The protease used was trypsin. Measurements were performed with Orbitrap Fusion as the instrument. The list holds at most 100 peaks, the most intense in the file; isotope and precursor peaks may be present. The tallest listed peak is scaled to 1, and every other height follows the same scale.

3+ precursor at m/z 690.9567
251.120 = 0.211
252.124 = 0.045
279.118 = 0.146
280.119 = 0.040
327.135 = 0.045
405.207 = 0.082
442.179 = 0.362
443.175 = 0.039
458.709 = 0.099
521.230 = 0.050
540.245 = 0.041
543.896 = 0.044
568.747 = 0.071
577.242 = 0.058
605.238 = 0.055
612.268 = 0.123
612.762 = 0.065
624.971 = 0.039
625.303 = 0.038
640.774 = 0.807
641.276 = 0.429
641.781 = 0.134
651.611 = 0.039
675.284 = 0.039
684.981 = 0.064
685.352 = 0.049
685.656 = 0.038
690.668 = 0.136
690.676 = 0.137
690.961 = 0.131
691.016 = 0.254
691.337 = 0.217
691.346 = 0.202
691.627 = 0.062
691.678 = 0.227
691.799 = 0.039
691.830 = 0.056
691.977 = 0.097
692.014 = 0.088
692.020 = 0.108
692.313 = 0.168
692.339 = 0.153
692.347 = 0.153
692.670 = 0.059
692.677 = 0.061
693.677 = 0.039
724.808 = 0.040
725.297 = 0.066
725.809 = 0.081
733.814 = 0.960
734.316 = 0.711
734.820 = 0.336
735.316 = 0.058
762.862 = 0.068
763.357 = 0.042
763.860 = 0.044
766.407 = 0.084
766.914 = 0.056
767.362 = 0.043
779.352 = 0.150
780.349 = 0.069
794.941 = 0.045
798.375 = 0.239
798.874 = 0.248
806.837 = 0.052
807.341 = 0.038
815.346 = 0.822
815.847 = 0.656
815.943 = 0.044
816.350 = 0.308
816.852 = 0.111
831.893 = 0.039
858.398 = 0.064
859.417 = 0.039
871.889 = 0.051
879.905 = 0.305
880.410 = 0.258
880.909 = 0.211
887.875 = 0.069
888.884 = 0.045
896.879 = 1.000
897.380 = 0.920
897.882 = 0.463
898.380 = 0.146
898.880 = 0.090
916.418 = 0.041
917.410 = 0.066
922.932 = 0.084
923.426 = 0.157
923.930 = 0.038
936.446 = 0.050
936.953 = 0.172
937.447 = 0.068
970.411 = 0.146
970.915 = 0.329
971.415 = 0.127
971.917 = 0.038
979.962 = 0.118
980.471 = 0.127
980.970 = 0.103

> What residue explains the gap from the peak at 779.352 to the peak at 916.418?
The step is 137.066; histidine (H) has residue mass 137.059 and matches it.

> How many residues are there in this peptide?
Its length is 17 residues.

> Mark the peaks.
251.120 is a2, 252.124 is a2 13C, 279.118 is b2, 280.119 is b2 13C, 327.135 is int. YY, 405.207 is y3, 442.179 is b3, 458.709 is y8(2+), 540.245 is y9(2+), 568.747 is y10(2+), 605.238 is b4, 612.268 is y11(2+), 640.774 is y12(2+), 641.276 is y12(2+) 13C, 641.781 is y12(2+) 13C2, 675.284 is y6-NH3, 690.961 is precursor(3+), 724.808 is y13-H2O(2+), 725.297 is y13-NH3(2+), 725.809 is b12(2+), 733.814 is y13(2+), 734.316 is y13(2+) 13C, 734.820 is y13(2+) 13C2, 735.316 is y13(2+) 13C3, 779.352 is y7, 780.349 is y7 13C, 806.837 is y14-NH3(2+), 807.341 is y14-NH3(2+) 13C, 815.346 is y14(2+), 815.847 is y14(2+) 13C, 816.350 is y14(2+) 13C2, 816.852 is y14(2+) 13C3, 887.875 is y15-H2O(2+), 896.879 is y15(2+), 897.380 is y15(2+) 13C, 897.882 is y15(2+) 13C2, 898.380 is y15(2+) 13C3, 916.418 is y8, 970.411 is y16(2+), 970.915 is y16(2+) 13C, 971.415 is y16(2+) 13C2, 971.917 is y16(2+) 13C3

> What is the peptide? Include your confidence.
MFYYWGSGYHSATDTER
How sure: confident